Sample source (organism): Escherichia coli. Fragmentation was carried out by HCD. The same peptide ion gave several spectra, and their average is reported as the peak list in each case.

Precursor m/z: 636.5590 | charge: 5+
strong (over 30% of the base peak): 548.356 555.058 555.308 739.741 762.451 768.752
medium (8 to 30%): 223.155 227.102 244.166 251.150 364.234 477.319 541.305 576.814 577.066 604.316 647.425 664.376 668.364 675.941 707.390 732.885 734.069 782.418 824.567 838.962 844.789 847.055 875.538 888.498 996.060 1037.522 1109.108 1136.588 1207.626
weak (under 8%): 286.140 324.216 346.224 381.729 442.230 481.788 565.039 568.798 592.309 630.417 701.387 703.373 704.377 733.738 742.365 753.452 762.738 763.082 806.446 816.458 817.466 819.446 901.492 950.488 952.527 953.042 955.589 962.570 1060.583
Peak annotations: y(5) (592.309); y(7) (819.446); y(8) (950.488); y(9) (1037.522); y(10) (1136.588); y(10)++ (568.798); y(11) (1207.626); y(11)++ (604.316); y(12)++ (668.364); y(13)++ (732.885); y(14)++ (782.418); y(15)++ (838.962); y(16)++ (888.498); y(18)++ (996.060); y(18)+++ (664.376); y(19)++ (1060.583); y(19)+++ (707.390); y(20)++ (1109.108); y(20)+++ (739.741); y(21)+++ (768.752); y(22)+++ (806.446); y(23)+++ (844.789); y(25)+++ (901.492); b(2) (251.150); b(3) (364.234); b(4) (477.319); b(5) (548.356); b(6) (647.425); b(6)++ (324.216); b(7) (762.451); b(7)++ (381.729); b(8) (875.538); b(9) (962.570); b(9)++ (481.788); b(3)-H2O (346.224); a(2) (223.155); internal PE (227.102); internal AVD (286.140); internal PESK (442.230); internal PESKV (541.305)
Assignment: HILIAVDLSPESKVLVEKAVSMARPYNAK (confidence 99%)
Modifications: none
Chemical formula: C143H240N38O41S
Calculated mass: 3177.7584 Da
Source protein: Universal stress protein A (uspA, P0AED0)
Taxon: Escherichia coli